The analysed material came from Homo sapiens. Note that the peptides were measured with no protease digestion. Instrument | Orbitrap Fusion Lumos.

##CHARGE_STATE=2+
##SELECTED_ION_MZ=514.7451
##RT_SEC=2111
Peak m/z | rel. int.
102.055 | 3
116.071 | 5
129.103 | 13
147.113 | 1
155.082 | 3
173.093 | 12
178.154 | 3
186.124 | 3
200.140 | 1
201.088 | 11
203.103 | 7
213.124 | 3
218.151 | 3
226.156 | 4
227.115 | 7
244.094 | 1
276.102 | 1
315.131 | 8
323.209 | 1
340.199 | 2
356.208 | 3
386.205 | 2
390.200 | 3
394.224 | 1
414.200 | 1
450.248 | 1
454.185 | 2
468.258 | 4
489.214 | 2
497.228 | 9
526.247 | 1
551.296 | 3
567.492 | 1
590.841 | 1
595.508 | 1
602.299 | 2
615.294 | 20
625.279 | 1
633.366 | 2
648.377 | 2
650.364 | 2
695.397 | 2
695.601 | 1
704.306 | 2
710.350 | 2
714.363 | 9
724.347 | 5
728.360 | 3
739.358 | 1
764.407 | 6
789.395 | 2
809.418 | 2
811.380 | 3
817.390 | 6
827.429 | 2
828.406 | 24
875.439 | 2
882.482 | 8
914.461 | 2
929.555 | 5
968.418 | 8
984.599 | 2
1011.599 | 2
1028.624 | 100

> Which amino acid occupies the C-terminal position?
A, alanine.

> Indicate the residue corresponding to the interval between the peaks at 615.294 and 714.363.
Gap 99.069: valine (V), residue mass 99.068.

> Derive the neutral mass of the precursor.
Result 1027.476 Da; calc: (m/z − 1.00728) × 2.

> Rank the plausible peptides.
AENVM[Oxidation]QIHA
Chance of being right: 99%

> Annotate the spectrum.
{"imm E": 102.06, "a2": 173.09, "b2": 201.09, "y2": 227.12, "b3": 315.13, "y3": 340.20, "a4": 386.21, "b4": 414.20, "y4-H2O": 450.25, "y4": 468.26, "internal NVM[Oxidation]Q": 489.21, "internal M[Oxidation]QIH": 526.25, "y5-CH4SO": 551.30, "y5": 615.29, "y6-CH4SO": 650.36, "y6": 714.36, "y7-CH4SO": 764.41, "y7-NH3": 811.38, "y7": 828.41, "b8-CH4SO": 875.44}

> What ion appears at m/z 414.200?
m/z 414.200 is b4: the first 4 residues (AENV), charge 1+.

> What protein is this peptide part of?
E3 ubiquitin-protein ligase HECTD1 (HECTD1, Q9ULT8), residues 2145 to 2153.

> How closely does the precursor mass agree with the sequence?
Since the calculated m/z is 514.7451, the error works out to 0.0 ppm.

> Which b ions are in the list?
b2, b3 and b4.